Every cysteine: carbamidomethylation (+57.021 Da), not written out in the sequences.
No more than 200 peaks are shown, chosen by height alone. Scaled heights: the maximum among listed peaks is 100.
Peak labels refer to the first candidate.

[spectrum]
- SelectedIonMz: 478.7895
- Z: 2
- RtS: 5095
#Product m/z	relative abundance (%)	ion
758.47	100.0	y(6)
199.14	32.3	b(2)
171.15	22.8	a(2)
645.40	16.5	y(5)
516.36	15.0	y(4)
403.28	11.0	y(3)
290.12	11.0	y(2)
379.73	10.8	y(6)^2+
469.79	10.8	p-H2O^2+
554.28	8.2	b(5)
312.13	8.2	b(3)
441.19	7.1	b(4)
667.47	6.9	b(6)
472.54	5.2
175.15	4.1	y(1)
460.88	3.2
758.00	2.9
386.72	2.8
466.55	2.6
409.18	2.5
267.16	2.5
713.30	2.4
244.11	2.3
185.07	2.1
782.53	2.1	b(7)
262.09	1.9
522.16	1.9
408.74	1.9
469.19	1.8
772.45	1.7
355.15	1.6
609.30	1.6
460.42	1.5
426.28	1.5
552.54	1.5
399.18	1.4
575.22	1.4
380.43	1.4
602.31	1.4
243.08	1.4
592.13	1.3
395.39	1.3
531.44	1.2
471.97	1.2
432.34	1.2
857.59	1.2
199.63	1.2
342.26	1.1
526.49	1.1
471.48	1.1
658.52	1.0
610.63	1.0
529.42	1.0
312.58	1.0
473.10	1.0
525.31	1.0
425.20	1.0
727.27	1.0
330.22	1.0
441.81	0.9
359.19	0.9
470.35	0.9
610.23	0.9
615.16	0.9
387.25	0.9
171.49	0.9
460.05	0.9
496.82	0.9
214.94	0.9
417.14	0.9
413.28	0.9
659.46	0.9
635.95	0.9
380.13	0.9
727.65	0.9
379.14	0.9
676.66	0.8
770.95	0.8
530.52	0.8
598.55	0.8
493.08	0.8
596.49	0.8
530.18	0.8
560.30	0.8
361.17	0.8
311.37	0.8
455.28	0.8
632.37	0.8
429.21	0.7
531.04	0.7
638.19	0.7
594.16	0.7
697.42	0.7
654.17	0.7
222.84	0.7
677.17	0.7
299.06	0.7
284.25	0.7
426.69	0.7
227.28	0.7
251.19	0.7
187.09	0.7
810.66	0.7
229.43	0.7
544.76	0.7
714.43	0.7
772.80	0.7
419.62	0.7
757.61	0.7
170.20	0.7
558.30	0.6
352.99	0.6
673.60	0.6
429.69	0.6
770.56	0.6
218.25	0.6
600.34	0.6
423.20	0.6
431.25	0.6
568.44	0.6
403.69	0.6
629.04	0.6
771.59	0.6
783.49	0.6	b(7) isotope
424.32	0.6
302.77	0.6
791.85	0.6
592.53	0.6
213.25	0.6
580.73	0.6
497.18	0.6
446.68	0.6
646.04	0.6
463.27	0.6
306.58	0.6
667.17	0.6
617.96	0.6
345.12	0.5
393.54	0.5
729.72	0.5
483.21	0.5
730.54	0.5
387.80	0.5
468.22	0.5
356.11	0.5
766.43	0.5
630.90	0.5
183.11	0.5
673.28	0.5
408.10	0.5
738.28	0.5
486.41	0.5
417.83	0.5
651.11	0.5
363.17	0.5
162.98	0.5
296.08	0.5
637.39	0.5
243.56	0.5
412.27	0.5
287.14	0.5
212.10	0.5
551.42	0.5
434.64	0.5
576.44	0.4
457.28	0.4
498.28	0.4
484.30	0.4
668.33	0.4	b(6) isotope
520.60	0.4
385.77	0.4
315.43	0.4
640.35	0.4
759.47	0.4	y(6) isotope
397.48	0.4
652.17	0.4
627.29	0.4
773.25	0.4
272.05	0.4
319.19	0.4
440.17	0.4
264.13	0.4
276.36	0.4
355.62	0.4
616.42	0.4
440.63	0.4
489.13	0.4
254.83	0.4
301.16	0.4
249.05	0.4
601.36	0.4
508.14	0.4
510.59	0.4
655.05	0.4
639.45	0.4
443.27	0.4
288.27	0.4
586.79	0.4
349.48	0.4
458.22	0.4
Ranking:
1. VVLELLDR: near certain, 99%
Modifications: none | Monoisotopic mass: 955.5702 Da | Cleavages seen: 6 of 7 | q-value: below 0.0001 | Protein match: Uncharacterized protein (AB1Y20_000204, A0AB34K5Q0) | Taxon: Prymnesium parvum | Neutral mass: 955.564 Da

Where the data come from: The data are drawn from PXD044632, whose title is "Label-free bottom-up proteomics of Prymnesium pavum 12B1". The biological source of the sample is Prymnesium parvum. Experimental condition: strain: 12B1; material: lyophilized cell pellet; extract: tryptic peptides (urea/SDS lysate). Digested with trypsin. Note that the data were acquired on Orbitrap Fusion with CID fragmentation. The fragment scans are low resolution (about ±0.5 m/z).